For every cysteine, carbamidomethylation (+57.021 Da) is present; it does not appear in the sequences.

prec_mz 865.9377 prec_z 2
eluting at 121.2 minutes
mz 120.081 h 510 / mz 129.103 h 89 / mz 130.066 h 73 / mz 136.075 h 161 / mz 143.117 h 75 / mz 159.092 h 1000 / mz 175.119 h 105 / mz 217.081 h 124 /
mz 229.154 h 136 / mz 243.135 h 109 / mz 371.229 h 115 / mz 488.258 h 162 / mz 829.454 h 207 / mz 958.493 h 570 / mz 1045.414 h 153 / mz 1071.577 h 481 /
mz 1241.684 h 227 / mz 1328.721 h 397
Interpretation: SEWSGLLEELVQQGR, probability 0.99
Modifications: none; Formula: C75H119N21O26; Calculated mass: 1729.8635 Da; Bonds covered: 8 of 14; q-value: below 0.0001; Protein match: ATP-dependent 6-phosphofructokinase (pfklb, A0A0R4ID68); Location: 129-143; Organism: Danio rerio; Order not fixed by the main ion series: S1-E2, G5-L6, E9-V11, Q12-G14
Fragment assignments: {"y1": 175.119, "y4": 488.258, "y7": 829.454, "y8": 958.493, "y9": 1071.577, "y11": 1241.684, "y12": 1328.721, "b2": 217.081, "LE internal": 243.135, "SGLL internal": 371.229, "Imm-W": 159.092}

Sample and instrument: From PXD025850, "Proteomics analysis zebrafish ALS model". Sample origin: Danio rerio. Digestion protease: trypsin. Data acquired on Q Exactive.